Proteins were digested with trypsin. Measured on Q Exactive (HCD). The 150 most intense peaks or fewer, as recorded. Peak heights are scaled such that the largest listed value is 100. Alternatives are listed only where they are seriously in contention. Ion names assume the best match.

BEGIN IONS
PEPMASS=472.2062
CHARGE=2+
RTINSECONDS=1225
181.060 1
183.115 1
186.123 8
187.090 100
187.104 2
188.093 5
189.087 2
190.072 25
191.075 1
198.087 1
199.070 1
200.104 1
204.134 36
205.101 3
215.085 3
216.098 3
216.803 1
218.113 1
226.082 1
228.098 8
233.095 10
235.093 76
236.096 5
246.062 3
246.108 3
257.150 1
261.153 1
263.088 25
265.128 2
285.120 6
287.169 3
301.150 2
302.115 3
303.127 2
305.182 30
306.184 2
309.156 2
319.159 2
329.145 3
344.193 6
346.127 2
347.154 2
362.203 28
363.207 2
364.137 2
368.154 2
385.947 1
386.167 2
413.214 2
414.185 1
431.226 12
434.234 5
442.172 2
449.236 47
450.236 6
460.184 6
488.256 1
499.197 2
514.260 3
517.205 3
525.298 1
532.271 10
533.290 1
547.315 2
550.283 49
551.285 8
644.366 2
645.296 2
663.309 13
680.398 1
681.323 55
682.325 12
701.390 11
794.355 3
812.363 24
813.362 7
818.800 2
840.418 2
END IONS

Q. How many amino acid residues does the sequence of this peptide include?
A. Residues: 9.

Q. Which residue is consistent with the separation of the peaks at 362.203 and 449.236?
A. Delta = 87.033; match: serine (S) (residue mass 87.032).

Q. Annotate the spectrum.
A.
  204.134 y2
  305.182 y3
  362.203 y4
  449.236 y5
  550.283 y6
  681.323 y7
  812.363 y8
  263.088 b2
  186.123 y2-18
  287.169 y3-18
  344.193 y4-18
  431.226 y5-18
  532.271 y6-18
  663.309 y7-18
  794.355 y8-18
  235.093 a2
  189.087 int. TS
  198.087 int. GTG-18
  205.101 int. MT-28
  215.085 int. MT-18
  216.098 int. GTG
  228.098 int. TSG-18
  233.095 int. MT
  246.108 int. TSG
  303.127 int. SGTG
  346.127 int. MMT-18
  347.154 int. TSGT
  364.137 int. MMT
  236.096 a2 13C
  306.184 y3 13C
  363.207 y4 13C
  450.236 y5 13C
  551.285 y6 13C
  682.325 y7 13C
  813.362 y8 13C

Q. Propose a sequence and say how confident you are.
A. MMMTSGTGK
Conf.: high
Other possibilities: none